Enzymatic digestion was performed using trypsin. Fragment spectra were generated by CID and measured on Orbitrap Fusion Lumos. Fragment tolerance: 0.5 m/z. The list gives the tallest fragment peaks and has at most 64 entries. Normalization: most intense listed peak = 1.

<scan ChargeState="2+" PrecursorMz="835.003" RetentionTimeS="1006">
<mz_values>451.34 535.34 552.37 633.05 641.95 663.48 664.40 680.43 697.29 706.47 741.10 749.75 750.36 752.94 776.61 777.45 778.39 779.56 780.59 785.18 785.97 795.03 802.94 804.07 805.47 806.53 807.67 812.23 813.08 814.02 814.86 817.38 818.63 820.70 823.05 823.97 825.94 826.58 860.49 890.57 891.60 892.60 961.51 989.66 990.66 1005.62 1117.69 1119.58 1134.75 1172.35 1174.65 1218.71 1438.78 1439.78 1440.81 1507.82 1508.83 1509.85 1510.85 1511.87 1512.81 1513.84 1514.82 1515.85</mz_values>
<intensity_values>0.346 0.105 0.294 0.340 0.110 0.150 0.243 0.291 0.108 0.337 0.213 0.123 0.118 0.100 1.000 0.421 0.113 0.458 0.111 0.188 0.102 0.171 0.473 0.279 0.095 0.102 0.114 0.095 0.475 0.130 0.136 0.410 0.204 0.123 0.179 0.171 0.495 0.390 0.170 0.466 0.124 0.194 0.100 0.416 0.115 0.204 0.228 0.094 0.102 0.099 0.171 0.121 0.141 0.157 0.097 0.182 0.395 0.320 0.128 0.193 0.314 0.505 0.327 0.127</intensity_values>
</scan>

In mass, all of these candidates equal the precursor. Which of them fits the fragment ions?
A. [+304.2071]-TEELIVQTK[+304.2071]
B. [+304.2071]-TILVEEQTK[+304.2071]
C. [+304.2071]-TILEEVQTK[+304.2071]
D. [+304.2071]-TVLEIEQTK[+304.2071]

Result: A, [+304.2071]-TEELIVQTK[+304.2071]. b and y ions matched in the spectrum: 14 for A, 7 for B, 8 for C and 7 for D.

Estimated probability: 99%
Peak assignments:
ion	m/z
y1	451.34
y2	552.37
y3	680.43
y4	779.56
y5	892.60
y6	1005.62
y7	1134.75
b2	535.34
b3	664.40
b5	890.57
b6	989.66
b7	1117.69
b8	1218.71
y3-NH3	663.48
precursor-H2O^2	825.94
y4+i	780.59
b5+i	891.60
b6+i	990.66